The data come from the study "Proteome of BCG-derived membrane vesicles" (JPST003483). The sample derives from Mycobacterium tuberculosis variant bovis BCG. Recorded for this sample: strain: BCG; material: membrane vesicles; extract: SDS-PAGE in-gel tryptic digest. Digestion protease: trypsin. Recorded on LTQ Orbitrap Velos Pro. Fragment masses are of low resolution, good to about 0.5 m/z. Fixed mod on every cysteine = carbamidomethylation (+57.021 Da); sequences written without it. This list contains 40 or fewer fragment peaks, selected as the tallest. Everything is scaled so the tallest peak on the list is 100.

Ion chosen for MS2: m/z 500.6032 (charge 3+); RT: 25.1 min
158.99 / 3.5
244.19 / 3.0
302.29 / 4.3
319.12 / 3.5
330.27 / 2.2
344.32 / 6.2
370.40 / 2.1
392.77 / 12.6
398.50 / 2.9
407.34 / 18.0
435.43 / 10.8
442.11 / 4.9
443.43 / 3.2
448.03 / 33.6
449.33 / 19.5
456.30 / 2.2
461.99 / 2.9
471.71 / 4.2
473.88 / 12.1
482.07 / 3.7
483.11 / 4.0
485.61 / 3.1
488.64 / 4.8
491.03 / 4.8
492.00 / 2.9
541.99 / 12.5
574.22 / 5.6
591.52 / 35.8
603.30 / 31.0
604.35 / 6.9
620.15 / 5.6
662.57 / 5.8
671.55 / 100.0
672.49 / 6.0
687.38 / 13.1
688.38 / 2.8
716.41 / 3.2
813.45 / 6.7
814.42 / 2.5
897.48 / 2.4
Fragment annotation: 244.19 (y2 +PK) | 603.30 (y6) | 716.41 (y7 +I) | 813.45 (y8 +P) | 407.34 (y8++) | 541.99 (y10++ +RI) | 591.52 (y11++ +V) | 671.55 (y12++ +C) | 448.03 (y12+++) | 158.99 (b2 +SA) | 319.12 (b3 +C) | 574.22 (b5 +VR) | 687.38 (b6 +I) | 344.32 (b6++) | 392.77 (b7++ +P) | 897.48 (b8 +I) | 449.33 (b8++) | 604.35 (y6 isotope) | 688.38 (b6 isotope) | 814.42 (y8 isotope)
First choice: SACVRIPITGSNPK (confident, 99%)
Modified residues: only the fixed ones
Monoisotopic mass: 1498.7926 Da
Error: -3.2 ppm
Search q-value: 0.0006
Protein: Glutamine synthetase (glnA1, P9WN39)
Position in protein: 348-361
Taxon: Mycobacterium tuberculosis
Precursor neutral mass: 1498.788 Da
Order not shown by the fragments: S1-A2, T9-N12, P13-K14